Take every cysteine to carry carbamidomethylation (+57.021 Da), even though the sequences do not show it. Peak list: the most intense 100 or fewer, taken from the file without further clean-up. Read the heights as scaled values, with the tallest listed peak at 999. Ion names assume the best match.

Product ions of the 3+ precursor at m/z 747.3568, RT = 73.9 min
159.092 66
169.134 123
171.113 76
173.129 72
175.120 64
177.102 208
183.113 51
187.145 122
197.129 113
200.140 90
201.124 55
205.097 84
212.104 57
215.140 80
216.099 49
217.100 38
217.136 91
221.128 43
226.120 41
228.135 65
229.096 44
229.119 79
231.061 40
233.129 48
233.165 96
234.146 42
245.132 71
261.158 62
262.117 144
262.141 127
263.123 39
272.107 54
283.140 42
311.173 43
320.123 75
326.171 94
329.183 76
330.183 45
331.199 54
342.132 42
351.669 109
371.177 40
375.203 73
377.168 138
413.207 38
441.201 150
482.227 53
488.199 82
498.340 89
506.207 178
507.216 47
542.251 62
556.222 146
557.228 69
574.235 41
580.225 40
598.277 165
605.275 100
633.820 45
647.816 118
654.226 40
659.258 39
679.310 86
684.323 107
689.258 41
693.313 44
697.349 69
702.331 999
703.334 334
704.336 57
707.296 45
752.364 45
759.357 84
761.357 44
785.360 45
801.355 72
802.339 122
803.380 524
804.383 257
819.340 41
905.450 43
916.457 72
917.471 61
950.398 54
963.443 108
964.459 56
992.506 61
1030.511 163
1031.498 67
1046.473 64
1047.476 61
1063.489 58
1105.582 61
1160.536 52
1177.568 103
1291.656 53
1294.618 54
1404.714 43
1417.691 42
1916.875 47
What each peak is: 702.331 y6, 803.380 y7, 703.334 y6 iso1, 804.383 y7 iso1, 177.102 a2, 506.207 y4, 1030.511 y9, 441.201 int(PVED), 556.222 int(PVEDD), 262.117 int(FN), 377.168 y3, 262.141 y2, 169.134 int(PV-CO), 802.339 b8-NH3, 187.145 int(TI-CO), 197.129 int(PV), 351.669 y6^2+, 684.323 y6-H2O, 1177.568 y10, 605.275 y5, 233.165 int(LF-CO), 326.171 int(PVE), 217.136 int(IM-CO), 200.140 int(NI-CO), 205.097 b2, 488.199 y4-H2O, 215.140 int(TI), 229.119 int(VE), 329.183 int(NTI), 320.123 b3, 375.203 int(LFN), 801.355 b8-H2O, 916.457 y8, 245.132 int(IM), 557.228 int(PVEDD) iso1, 228.135 int(NI), 1046.473 b10-NH3, 261.158 int(LF), 1047.476 b10-NH3 iso1, 1063.489 b10, 704.336 y6 iso2, 201.124 int(VE-CO), 950.398 b9, 1160.536 y10-NH3, 216.099 int(NT), 785.360 y7-H2O, 311.173 int(NTI-H2O), 689.258 b7-NH3, 231.061 int(DD), 263.123 int(FN) iso1
Shortlist: {"GFDGNNTIMLFNITPVEDDK": "firm, 99%"}
PTMs: none
Chemical formula: C98H150N24O34S
Theoretical neutral mass: 2239.0467 Da
Cleavages seen: 12 of 19
Order taken from the database: G1-F2, G4-M9, D19-K20

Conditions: The proteins had been digested by trypsin. Fragment ions were generated by HCD.